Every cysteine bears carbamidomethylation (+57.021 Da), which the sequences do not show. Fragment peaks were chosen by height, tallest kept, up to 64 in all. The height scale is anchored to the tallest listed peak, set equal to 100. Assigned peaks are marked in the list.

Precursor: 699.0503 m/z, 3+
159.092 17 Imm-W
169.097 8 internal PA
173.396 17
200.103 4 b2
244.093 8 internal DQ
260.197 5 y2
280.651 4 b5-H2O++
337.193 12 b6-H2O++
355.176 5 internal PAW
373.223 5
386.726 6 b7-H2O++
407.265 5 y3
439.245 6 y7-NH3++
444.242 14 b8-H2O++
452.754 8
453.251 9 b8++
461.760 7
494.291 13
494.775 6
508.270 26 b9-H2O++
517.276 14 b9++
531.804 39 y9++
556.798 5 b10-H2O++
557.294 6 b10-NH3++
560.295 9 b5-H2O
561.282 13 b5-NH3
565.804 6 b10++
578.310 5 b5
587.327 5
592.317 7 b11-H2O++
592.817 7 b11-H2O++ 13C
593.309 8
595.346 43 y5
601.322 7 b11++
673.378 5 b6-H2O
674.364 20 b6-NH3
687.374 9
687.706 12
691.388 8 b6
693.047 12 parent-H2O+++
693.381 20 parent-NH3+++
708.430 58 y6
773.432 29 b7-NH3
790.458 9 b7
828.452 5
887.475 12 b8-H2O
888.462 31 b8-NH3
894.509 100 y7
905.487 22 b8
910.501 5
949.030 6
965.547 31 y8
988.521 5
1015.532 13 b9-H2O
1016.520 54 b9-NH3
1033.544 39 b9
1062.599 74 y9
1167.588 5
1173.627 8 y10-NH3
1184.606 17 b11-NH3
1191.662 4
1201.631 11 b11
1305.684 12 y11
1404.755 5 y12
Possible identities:
  QALQHLVDQPAWITSFLK: 99%
Modified residues: none | Calculated monoisotopic mass: 2094.1262 Da | Matched intensity: 88% | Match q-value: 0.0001 | Species: Ferrimicrobium acidiphilum | Precursor neutral mass: 2094.129 Da | Stretches of unproven order: Q1-A2, L3-H5, T14-S15, L17-K18

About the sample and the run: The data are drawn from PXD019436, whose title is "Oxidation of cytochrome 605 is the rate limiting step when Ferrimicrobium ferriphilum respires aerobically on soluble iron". Organism(s): Ferrimicrobium acidiphilum DSM 19497. Sample details: run type: fraction series; strain: DSM 19497; material: cells; fraction: basic reverse phase fraction 05. The proteins were cleaved with trypsin. These are HCD spectra acquired on Orbitrap Fusion.